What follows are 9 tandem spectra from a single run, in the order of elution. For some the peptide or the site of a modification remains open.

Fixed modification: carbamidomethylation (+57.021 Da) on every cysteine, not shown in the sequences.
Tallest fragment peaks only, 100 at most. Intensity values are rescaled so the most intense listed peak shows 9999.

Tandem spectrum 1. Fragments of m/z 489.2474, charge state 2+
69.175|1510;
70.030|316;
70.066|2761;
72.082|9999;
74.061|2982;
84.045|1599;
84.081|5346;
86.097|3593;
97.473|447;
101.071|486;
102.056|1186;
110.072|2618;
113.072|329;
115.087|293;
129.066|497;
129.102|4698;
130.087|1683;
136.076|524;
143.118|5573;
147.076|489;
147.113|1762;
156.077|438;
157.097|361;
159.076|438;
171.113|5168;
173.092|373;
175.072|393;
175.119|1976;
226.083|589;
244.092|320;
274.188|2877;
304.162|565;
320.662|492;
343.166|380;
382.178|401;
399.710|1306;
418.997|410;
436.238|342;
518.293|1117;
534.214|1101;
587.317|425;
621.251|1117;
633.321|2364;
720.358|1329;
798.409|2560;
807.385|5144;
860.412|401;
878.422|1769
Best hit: VASSDGNSIK
Probability: 95%
Other candidates: nothing close
Modified residues: none
Precursor mass error: -2.3 ppm
Assignments: 72.082: imm(V); 84.081: imm(K-NH3); 86.097: imm(L/I); 129.102: y1-H2O; 130.087: y1-NH3; 143.118: a2; 147.076: internal SS-CO; 147.113: y1; 159.076: internal AS; 171.113: b2; 175.072: internal SS; 518.293: y5; 633.321: y6; 720.358: y7; 807.385: y8; 860.412: y9-H2O; 878.422: y9

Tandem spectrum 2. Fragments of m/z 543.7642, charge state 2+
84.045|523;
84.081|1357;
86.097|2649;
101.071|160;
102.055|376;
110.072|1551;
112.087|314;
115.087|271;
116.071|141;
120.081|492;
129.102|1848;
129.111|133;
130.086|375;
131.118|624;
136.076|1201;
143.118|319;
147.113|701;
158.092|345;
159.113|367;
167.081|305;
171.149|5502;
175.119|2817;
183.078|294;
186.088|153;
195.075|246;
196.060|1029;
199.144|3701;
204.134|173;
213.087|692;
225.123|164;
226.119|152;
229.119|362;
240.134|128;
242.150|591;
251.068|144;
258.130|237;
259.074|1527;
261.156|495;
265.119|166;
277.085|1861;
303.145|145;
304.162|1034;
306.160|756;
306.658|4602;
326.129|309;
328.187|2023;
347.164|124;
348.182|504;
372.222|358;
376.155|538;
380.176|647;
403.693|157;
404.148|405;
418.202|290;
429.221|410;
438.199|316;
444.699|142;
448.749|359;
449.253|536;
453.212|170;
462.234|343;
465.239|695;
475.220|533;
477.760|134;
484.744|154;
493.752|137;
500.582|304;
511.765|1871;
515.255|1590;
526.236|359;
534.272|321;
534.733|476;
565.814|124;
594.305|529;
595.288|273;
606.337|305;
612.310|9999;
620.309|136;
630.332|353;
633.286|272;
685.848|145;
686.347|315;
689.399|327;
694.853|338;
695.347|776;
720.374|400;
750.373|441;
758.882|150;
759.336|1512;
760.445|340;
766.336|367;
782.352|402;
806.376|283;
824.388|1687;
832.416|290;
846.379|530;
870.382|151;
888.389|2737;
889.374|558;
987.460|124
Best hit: VVEMPPSGDR
Probability: 40%
Other candidates: nothing close
Assignments: 84.045: imm(E-H2O); 102.055: imm(E); 112.087: imm(R-NH3); 158.092: y1-NH3; 171.149: a2; 175.119: y1; 199.144: b2; 328.187: b3; 347.164: y3; 380.176: y7^2+; 444.699: y8^2+; 759.336: y7; 870.382: y8-H2O; 888.389: y8; 987.460: y9

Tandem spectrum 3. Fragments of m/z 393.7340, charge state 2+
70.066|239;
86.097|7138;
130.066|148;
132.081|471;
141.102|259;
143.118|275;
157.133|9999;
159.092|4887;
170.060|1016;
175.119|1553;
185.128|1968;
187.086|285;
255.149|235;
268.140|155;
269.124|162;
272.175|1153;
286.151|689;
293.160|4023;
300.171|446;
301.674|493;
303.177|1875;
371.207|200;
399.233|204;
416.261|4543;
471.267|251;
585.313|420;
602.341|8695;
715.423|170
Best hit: LAWLGAR
Probability: 65%
Other candidates: nothing close
Assignments: 86.097: imm(L/I); 157.133: a2; 159.092: imm(W); 175.119: y1; 185.128: b2; 272.175: internal WL-CO; 286.151: y3-NH3; 293.160: y5-NH3^2+; 300.171: internal WL; 301.674: y5^2+; 303.177: y3; 371.207: b3; 399.233: y4-NH3; 416.261: y4; 585.313: y5-NH3; 602.341: y5

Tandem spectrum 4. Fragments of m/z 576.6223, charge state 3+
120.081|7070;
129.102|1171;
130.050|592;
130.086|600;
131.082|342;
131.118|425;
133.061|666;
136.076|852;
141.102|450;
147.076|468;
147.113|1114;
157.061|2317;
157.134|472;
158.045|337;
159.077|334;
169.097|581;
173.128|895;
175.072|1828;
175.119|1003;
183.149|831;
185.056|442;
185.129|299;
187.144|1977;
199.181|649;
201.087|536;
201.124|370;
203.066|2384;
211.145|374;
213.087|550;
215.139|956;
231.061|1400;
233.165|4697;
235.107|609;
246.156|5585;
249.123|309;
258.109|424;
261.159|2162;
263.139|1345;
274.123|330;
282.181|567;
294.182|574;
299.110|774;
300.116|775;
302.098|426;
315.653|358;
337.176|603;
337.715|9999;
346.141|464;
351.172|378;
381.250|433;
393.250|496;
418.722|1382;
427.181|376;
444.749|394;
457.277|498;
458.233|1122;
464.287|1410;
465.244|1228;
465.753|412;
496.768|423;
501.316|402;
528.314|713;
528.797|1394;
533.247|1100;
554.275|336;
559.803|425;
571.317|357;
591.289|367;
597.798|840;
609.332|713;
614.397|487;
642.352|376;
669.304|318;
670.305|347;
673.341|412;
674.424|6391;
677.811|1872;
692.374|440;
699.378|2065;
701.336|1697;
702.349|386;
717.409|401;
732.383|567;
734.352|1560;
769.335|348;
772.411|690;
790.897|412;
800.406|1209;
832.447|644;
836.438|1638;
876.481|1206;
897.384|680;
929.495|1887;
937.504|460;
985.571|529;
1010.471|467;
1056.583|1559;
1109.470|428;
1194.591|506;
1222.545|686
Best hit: none found

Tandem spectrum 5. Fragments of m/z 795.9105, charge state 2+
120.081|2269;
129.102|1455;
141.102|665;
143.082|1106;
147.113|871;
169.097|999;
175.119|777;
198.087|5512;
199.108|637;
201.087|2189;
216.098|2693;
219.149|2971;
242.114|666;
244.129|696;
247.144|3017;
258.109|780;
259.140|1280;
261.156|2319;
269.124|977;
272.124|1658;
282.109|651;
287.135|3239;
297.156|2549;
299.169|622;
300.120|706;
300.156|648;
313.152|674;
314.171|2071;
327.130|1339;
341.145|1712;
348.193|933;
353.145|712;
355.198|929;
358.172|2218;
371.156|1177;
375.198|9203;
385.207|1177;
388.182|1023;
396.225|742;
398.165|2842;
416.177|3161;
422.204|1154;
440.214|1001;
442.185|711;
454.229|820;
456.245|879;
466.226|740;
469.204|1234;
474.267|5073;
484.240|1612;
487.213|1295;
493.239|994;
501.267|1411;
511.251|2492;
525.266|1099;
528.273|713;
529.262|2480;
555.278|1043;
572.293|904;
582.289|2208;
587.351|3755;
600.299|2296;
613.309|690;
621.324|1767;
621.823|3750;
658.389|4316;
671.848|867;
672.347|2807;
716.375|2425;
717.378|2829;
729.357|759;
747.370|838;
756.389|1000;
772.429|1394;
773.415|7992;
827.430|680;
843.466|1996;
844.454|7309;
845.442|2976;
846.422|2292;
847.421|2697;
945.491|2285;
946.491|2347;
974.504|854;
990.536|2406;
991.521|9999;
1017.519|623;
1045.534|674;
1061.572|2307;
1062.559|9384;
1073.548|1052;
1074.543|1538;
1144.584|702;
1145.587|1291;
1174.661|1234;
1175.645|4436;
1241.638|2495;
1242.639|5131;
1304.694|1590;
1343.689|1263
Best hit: GSAAEKAFANGLVNNK
Probability: 80%
Other candidates: nothing close
Assignments: 120.081: imm(F); 129.102: y1-H2O; 147.113: y1; 198.087: b3-H2O; 216.098: b3; 244.129: y2-NH3; 259.140: a4; 261.156: y2; 269.124: b4-H2O; 272.124: internal AAE; 287.135: b4; 358.172: y3-NH3; 375.198: y3; 388.182: a5; 398.165: b5-H2O; 416.177: b5; 474.267: y4; 587.351: y5; 1175.645: y11; 1304.694: y12

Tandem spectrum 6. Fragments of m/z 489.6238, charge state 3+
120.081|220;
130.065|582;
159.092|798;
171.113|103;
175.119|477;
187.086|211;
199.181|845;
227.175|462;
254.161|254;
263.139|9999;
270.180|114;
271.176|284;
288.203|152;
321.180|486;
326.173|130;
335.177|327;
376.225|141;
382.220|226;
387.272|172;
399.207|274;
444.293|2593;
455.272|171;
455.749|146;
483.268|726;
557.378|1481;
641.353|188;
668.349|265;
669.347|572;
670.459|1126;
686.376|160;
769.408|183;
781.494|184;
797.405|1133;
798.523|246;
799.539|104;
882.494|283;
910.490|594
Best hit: unidentified

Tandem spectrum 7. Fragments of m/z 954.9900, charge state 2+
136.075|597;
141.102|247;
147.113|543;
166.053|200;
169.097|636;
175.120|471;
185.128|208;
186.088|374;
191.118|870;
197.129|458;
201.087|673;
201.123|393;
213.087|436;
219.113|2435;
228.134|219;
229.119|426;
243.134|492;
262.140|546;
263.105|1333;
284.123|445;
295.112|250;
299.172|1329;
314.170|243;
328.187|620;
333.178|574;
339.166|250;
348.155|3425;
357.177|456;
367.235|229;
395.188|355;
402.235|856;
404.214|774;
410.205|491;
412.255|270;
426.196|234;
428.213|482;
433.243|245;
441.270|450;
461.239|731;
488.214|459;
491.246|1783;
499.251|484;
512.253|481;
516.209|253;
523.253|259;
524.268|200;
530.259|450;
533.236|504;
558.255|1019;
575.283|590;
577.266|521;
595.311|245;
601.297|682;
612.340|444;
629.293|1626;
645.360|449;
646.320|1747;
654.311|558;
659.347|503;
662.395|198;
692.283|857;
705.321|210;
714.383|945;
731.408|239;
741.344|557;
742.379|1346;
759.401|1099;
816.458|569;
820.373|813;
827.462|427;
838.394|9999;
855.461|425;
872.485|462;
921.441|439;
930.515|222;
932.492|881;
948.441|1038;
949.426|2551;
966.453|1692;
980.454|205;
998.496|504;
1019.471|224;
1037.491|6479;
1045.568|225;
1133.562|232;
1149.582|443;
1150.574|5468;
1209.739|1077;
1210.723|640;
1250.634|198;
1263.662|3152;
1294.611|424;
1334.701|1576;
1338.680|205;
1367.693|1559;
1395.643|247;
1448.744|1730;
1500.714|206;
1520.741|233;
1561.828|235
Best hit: unknown

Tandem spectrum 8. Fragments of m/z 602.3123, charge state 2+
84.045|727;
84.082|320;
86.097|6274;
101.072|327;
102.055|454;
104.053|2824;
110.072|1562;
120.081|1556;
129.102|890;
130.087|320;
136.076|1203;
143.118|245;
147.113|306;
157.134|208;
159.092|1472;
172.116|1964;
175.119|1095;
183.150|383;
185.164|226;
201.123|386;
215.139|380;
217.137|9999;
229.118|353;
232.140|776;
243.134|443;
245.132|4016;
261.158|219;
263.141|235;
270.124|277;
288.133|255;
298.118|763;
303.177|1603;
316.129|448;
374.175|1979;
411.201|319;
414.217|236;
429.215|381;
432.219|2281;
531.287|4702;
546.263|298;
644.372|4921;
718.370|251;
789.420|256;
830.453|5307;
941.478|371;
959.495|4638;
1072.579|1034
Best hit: no peptide assigned

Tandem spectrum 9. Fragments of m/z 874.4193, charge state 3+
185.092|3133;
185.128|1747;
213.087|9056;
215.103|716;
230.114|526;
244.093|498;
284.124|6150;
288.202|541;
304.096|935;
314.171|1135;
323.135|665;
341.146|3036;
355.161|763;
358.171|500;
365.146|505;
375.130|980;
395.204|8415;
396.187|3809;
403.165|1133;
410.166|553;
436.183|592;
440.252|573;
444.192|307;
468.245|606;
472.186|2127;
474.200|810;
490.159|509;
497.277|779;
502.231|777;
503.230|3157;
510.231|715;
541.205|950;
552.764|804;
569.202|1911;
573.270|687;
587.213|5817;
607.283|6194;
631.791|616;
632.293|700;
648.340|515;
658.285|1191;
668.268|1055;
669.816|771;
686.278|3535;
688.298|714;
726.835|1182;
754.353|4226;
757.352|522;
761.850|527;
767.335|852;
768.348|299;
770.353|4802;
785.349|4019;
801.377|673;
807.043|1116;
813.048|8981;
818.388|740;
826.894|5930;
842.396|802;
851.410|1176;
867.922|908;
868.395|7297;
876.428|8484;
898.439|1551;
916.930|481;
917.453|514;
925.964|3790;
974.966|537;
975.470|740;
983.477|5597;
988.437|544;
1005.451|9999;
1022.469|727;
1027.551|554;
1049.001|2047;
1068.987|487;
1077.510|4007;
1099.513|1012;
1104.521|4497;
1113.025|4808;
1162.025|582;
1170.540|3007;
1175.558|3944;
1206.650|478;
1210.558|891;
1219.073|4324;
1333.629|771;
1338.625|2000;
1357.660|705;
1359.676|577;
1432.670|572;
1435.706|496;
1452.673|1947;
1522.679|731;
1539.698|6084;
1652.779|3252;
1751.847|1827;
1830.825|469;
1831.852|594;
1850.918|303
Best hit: not identified

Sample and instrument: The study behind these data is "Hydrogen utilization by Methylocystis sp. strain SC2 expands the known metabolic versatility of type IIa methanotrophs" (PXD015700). Derived from Methylocystis hydrogenophila. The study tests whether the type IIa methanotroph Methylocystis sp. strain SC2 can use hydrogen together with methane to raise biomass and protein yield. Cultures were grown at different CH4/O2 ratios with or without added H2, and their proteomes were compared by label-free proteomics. Conditions of this sample: strain: SC2; material: cells. Digestion was done with trypsin. Instrument = Q Exactive.